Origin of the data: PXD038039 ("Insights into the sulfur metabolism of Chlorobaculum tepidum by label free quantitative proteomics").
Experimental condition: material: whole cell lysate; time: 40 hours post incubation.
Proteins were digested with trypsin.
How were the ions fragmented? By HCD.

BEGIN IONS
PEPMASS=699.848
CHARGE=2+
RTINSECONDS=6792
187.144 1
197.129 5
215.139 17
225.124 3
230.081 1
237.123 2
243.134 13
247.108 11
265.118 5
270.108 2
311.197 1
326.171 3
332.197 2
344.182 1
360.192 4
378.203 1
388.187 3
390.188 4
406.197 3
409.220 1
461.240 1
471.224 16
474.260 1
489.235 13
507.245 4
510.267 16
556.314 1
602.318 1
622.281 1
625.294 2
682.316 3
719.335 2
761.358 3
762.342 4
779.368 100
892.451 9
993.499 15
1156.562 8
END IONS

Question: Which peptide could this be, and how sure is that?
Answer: ELYTIPGDTFSR [99%]

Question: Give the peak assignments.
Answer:
a2	215.139
b2-H2O	225.124
int(YT-CO)	237.123
b2	243.134
int(YT-H2O)	247.108
int(YT)	265.118
int(PGD)	270.108
a3	378.203
b3-H2O	388.187
y7^2	390.188
b3	406.197
y3	409.220
b4-H2O	489.235
b4	507.245
y4	510.267
b5-H2O	602.318
y5	625.294
y6	682.316
y7-H2O	761.358
y7-NH3	762.342
y7	779.368
y8	892.451
y9	993.499
y10	1156.562

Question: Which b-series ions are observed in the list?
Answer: b2, b3 and b4.